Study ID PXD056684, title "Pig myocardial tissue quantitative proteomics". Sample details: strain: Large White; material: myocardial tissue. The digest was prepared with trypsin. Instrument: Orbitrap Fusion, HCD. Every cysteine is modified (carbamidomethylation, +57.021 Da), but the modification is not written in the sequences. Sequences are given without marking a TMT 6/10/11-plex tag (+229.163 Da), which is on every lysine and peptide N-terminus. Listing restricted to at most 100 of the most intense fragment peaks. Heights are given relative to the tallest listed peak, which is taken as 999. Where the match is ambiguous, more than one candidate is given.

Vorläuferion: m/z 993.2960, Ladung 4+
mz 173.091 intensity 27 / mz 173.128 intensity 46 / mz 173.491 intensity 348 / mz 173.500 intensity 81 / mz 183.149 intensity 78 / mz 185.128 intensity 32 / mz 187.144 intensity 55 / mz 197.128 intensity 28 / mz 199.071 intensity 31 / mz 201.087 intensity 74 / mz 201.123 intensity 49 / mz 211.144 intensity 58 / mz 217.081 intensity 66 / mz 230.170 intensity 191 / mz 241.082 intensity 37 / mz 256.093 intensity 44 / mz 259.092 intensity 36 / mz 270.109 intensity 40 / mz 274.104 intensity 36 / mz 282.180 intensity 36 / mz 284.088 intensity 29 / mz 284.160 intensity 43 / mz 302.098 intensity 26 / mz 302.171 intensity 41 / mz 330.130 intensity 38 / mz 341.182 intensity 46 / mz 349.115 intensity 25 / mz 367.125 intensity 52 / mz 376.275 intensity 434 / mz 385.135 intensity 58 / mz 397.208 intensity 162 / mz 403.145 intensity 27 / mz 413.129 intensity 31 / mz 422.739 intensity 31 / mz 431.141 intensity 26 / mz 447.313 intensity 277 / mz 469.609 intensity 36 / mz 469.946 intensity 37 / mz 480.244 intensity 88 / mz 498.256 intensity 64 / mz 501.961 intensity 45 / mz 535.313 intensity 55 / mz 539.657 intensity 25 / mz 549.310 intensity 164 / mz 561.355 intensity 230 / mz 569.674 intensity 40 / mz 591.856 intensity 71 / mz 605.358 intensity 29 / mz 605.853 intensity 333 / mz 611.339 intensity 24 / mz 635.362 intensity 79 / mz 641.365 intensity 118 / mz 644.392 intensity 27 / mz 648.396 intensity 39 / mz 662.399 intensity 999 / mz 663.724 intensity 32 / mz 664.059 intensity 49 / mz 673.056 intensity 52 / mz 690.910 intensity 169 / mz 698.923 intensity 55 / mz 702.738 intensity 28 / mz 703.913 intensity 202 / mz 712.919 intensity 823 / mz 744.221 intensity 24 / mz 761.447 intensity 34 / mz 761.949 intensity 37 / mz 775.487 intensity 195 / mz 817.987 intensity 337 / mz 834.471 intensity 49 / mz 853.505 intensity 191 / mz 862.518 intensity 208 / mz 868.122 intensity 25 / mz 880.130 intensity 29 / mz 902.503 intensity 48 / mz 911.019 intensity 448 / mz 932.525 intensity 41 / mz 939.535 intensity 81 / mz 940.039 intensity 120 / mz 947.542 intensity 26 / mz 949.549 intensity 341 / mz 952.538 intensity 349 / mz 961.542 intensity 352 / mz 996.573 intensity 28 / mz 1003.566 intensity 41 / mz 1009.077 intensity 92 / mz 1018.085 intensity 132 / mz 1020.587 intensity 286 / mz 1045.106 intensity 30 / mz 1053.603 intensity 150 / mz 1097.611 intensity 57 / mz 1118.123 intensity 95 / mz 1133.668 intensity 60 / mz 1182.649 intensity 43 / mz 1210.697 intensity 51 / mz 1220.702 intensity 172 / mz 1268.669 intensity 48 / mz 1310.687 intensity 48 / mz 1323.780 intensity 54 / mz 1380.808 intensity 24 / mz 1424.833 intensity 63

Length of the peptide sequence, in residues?
34 residues.

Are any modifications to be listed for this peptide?
Nope.

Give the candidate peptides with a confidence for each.
1) SLREEGPVILTPLADTIAEEGDTISLASSITNAK (99%)

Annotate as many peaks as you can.
int. AE-CO = 173.091; int. IS-CO = 173.128; int. PL-CO = 183.149; int. LA = 185.128; int. PV = 197.128; int. DT-H2O = 199.071; int. AE = 201.087; int. IS = 201.123; int. PL = 211.144; int. DT = 217.081; cleaved tag = 230.170; int. EE-H2O = 241.082; int. GDT-H2O = 256.093; int. EE = 259.092; int. GDT = 274.104; int. PLA = 282.180; int. EGD-H2O = 284.088; int. TIS-H2O = 284.160; int. EGD = 302.098; int. TIS = 302.171; int. AEE = 330.130; y1 = 376.275; int. PLAD = 397.208; int. EGDT = 403.145; b5²⁺ = 422.739; int. EEGD = 431.141; y2 = 447.313; int. PLADT = 498.256; b8²⁺ = 549.310; y3 = 561.355; b9²⁺ = 605.853; int. PLADTI = 611.339; y4-H2O = 644.392; y4 = 662.399; b11-H2O²⁺ = 703.913; b11²⁺ = 712.919; b12²⁺ = 761.447; b12²⁺ iso1 = 761.949; y5 = 775.487; b13²⁺ = 817.987; b14²⁺ = 853.505; y6 = 862.518; b15-NH3²⁺ = 902.503; b15²⁺ = 911.019; y7-NH3 = 932.525; y7 = 949.549; b16-H2O²⁺ = 952.538; b16²⁺ = 961.542; y8-NH3 = 1003.566; b17-H2O²⁺ = 1009.077; b17²⁺ = 1018.085; y8 = 1020.587; b18²⁺ = 1053.603; b8 = 1097.611; b19²⁺ = 1118.123; y9 = 1133.668; b20²⁺ = 1182.649; b9 = 1210.697; y10 = 1220.702; b22²⁺ = 1268.669; b23-NH3²⁺ = 1310.687; b10 = 1323.780; b11 = 1424.833

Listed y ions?
y1, y2, y3, y4, y5, y6, y7, y8, y9 and y10.

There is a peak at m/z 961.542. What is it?
The peak at m/z 961.542 comes from b16²⁺, that is, the first 16 residues (SLREEGPVILTPLADT), charge 2+.

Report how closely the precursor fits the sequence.
The calculated m/z comes out at 993.2964, for an error of -0.4 ppm.

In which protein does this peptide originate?
Titin (A0A8D0P1X1), residues 4341 to 4374 (other genes whose proteins hold it: 17).